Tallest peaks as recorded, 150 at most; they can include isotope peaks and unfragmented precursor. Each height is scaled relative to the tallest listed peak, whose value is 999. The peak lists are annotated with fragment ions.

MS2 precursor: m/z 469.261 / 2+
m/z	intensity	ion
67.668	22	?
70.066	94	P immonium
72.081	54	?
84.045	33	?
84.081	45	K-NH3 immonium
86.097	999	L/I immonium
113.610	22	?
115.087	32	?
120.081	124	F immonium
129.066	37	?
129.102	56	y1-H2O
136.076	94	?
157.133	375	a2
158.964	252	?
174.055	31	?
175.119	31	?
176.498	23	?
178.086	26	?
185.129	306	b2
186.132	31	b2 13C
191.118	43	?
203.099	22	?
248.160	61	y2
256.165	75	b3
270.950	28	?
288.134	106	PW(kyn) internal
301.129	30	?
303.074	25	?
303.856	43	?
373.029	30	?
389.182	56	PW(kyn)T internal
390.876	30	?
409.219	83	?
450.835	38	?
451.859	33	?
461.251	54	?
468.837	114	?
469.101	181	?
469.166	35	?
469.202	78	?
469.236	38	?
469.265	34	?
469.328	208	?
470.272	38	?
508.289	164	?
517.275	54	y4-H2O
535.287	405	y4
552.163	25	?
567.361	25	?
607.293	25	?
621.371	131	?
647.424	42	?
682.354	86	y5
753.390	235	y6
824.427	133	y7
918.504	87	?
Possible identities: {"LAAFPW(kyn)TK": "90%"}
Mods: oxidation to kynurenine on W6
Monoisotopic mass: 936.5069 Da
Cleavages seen: 5 of 7
From protein: Uncharacterized protein (NVIE_027570, A0A060HKJ2)
Position in protein: 98-105
Organism: Nitrososphaera viennensis
Order not shown by the fragments: P5-W6, T7-K8

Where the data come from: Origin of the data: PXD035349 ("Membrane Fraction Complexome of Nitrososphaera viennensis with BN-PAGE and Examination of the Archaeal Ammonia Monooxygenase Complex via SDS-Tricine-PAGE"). The origin of the sample is Nitrososphaera viennensis EN76. Sample conditions: strain: EN76; material: membrane fraction; medium: freshwater medium with ammonium chloride and pyruvate; setting: continuous bioreactor culture; extract: n-dodecyl-beta-D-maltoside solubilised membrane proteins, gel bands. Protein cleavage by trypsin. The peptides were measured on Q Exactive HF. Peaks come from MaxQuant's processed lists, in which most multiply charged fragments are given as 1+.